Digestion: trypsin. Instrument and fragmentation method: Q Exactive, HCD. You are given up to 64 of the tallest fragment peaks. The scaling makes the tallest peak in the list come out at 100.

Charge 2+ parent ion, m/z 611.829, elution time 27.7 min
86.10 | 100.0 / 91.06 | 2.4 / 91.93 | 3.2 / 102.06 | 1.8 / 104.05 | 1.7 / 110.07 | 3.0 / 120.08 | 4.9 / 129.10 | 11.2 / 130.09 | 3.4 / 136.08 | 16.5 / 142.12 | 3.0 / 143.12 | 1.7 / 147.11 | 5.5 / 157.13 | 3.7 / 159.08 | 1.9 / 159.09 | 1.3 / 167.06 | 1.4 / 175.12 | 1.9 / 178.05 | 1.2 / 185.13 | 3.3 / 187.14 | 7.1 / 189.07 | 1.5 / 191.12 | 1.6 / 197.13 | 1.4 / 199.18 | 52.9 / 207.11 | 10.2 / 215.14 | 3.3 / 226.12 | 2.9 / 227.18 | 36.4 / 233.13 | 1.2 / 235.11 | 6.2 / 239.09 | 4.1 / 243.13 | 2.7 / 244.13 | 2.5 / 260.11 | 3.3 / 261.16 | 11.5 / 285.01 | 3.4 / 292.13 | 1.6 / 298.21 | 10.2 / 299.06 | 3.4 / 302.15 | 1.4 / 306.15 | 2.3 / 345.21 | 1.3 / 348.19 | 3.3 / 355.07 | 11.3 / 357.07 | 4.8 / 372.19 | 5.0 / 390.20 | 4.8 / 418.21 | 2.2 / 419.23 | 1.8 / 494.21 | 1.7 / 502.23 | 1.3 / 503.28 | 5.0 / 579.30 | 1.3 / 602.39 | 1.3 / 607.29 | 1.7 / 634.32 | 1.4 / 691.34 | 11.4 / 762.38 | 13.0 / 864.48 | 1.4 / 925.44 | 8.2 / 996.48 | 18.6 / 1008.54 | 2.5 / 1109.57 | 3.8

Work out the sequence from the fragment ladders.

The precursor has m/z 611.829 and charge 2+, which gives a neutral mass of 1221.643 Da.

y-ion ladder, read starting at the C-terminus, from H2O plus a proton (19.018):
y1 147.11: +128.09 = K
y2 261.16: +114.05 = N
y3 390.20: +129.04 = E
y4 503.28: +113.08 = L/I
y5 634.32: +131.04 = M
y6 691.34: +57.02 = G
y7 762.38: +71.04 = A
y8 925.44: +163.06 = Y
y9 996.48: +71.04 = A
y10 1109.57: +113.09 = L/I
Delta (MH+ - last y): 113.08 = L/I

b fragments, read from the N-terminus, starting with one proton (1.007):
b2 227.18: +226.17 = a gap consistent with L/I + L/I
b3 298.21: +71.03 = A

Matched to ILAYAGMLENK, 1221.643 Da calc. The steps do not tell L from I, so the letters chosen there are not shown by the ladders.

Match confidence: 0.99
Fragment annotation:
86.10 → immonium L/I
102.06 → immonium E
104.05 → immonium M
129.10 → y1-H2O
130.09 → y1-NH3
136.08 → immonium Y
147.11 → y1
157.13 → internal LA-CO
185.13 → internal LA
189.07 → internal GM
199.18 → a2
207.11 → internal AY-CO
215.14 → internal LE-CO
227.18 → b2
235.11 → internal AY
243.13 → internal LE
244.13 → y2-NH3
260.11 → internal AGM
261.16 → y2
292.13 → internal YAG
298.21 → b3
302.15 → internal GML
306.15 → internal AYA
348.19 → internal LAY
372.19 → y3-H2O
390.20 → y3
419.23 → internal LAYA
503.28 → y4
634.32 → y5
691.34 → y6
762.38 → y7
925.44 → y8
996.48 → y9
1109.57 → y10